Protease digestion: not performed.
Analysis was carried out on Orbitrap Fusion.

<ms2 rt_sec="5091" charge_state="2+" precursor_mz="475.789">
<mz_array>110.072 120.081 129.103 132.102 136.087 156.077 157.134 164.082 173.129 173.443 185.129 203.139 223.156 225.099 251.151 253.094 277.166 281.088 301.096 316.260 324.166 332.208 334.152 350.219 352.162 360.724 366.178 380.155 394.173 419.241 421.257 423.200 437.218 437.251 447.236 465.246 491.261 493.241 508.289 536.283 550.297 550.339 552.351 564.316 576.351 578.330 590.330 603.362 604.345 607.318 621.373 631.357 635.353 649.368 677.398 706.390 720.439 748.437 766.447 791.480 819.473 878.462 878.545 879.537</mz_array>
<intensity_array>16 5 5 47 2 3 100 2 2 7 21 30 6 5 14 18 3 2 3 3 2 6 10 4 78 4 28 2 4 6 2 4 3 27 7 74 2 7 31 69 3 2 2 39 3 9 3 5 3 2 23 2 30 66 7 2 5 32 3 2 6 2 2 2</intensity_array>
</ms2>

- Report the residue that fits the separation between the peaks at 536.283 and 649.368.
  The interval measures 113.085 and matches leucine or isoleucine (L/I), residue mass 113.084.

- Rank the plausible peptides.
  1. AIVDHLVAL	near certain, 99%

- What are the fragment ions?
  [(132.102, "y1"), (203.139, "y2"), (552.351, "y5"), (766.447, "y7"), (879.537, "y8"), (185.129, "b2"), (536.283, "b5"), (649.368, "b6"), (748.437, "b7"), (819.473, "b8"), (631.357, "b6-H2O"), (157.134, "a2"), (508.289, "a5"), (621.373, "a6"), (720.439, "a7"), (791.480, "a8"), (223.156, "internal HL-CO"), (225.099, "internal DH-CO"), (251.151, "internal HL"), (253.094, "internal DH"), (350.219, "internal HLV"), (352.162, "internal VDH"), (366.178, "internal DHL"), (421.257, "internal HLVA"), (465.246, "internal IVDH"), (110.072, "imm(H)")]

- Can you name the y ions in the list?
  y1, y2, y5, y7 and y8.

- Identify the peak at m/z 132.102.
  What appears at m/z 132.102 is y1, namely the last residue (L), charge 1+.

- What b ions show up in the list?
  b2, b5, b6, b7 and b8.